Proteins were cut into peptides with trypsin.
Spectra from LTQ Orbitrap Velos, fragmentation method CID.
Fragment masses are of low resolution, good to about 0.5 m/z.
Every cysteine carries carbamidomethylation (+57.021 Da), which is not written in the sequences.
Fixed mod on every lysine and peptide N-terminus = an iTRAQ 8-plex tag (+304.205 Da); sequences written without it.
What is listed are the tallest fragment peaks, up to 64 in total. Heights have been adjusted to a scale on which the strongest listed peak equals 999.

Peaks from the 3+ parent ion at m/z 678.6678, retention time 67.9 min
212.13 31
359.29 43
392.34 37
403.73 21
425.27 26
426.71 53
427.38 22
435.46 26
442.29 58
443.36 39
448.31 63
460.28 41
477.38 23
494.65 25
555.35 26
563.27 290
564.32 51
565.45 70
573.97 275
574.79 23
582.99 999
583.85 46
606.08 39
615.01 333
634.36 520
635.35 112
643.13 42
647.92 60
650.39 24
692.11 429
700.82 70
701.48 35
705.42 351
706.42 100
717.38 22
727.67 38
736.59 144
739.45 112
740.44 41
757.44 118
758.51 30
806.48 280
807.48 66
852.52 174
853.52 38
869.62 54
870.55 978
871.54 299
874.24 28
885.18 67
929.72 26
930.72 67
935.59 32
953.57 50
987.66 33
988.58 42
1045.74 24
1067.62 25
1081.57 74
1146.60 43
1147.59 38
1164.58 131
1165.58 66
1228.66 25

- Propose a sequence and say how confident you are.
  1. SYDSLPNFTAADCLR (near certain)

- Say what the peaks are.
  392.34	b1
403.73	y7^2
448.31	y3
477.38	y8^2
555.35	b2
563.27	y4
564.32	y4 M+1
573.97	y10-H2O^2
582.99	y10^2
615.01	b8^2
634.36	y5
635.35	y5 M+1
692.11	b10-H2O^2
705.42	y6
706.42	y6 M+1
736.59	b11^2
739.45	b4-H2O
757.44	b4
758.51	b4 M+1
806.48	y7
807.48	y7 M+1
852.52	b5-H2O
853.52	b5-H2O M+1
870.55	b5
871.54	b5 M+1
953.57	y8
1067.62	y9
1081.57	b7
1146.60	y10-H2O
1164.58	y10
1165.58	y10 M+1
1228.66	b8

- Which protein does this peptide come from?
  Fam91a1 protein (Fam91a1, B2RYP3, Rattus norvegicus), residues 111 to 125.

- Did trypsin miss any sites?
  No, none.